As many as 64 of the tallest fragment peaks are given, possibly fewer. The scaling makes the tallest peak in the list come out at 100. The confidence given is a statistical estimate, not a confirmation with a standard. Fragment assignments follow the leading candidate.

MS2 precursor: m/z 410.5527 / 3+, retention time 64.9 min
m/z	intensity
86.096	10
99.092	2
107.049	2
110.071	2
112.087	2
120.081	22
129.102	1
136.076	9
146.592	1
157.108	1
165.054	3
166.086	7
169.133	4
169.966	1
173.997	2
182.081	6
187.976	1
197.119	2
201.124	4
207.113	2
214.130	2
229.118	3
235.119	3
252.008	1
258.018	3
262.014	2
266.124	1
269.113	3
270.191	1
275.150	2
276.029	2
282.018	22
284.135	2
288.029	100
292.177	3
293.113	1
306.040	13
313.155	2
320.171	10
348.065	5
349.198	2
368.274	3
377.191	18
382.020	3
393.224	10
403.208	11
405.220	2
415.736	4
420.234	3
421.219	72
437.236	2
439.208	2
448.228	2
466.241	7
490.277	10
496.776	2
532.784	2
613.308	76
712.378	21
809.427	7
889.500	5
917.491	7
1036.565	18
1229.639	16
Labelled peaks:
mz,ion
613.308,y5
421.219,b3
120.081,Imm-F
712.378,y6
1229.639,parent
403.208,b3-H2O
393.224,a3
320.171,b2
136.076,Imm-Y
809.427,y7
166.086,y1
917.491,b8
889.500,a8
415.736,b7 2+
292.177,a2
112.087,Imm-R-NH3
214.130,internal GR
532.784,b9 2+
405.220,y7 2+
448.228,internal GRSF
313.155,y2
Ranking:
* RYTPVGRSFF (99%)
Molecular formula: C58H84N16O14 | Precursor mass error: +0.8 ppm | Bond coverage: 7 of 9 | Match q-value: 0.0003 | Precursor neutral mass: 1228.636 Da | Order taken from the database: R1-Y2, G6-R7

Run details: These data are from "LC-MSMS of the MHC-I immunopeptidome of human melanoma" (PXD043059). Sample: Homo sapiens. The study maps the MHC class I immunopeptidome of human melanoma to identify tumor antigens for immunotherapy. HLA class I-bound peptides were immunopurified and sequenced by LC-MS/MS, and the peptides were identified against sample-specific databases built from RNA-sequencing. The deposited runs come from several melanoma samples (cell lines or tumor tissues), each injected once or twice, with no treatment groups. Experimental condition: extract: MHC class I immunoprecipitated peptides. These peptides were analyzed without prior protease digestion. Note that the instrument was orbitrap.